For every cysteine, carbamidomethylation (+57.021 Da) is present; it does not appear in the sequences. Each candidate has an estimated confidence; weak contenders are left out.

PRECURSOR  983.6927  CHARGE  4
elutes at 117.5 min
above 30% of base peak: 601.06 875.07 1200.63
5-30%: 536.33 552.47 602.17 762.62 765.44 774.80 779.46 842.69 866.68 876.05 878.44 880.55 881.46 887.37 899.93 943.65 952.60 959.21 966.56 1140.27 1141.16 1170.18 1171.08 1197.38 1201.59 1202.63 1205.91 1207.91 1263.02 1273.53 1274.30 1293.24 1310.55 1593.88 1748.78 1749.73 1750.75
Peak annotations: 552.47 -> b5-H2O, 779.46 -> y7, 842.69 -> y15^2, 880.55 -> y8, 881.46 -> y8 iso1, 887.37 -> b8, 1170.18 -> y21^2, 1593.88 -> b15
ID: QQLAEGFLGNGAYDEPSNENNCPGVNYLTSQCSVAK 0.60

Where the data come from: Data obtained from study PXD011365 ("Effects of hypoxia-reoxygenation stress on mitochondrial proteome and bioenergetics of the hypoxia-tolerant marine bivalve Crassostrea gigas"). Sample organism: Magallana gigas. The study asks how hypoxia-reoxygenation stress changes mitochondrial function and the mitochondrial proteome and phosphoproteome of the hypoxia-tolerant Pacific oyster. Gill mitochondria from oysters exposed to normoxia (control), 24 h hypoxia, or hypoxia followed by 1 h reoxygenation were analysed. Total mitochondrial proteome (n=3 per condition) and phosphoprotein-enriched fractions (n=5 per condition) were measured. Conditions of this sample: material: gill mitochondria; extract: phosphoprotein-enriched mitochondrial proteins. Digested with trypsin. How were the ions fragmented? By CID. Expect fragment mass errors of up to 0.5 m/z.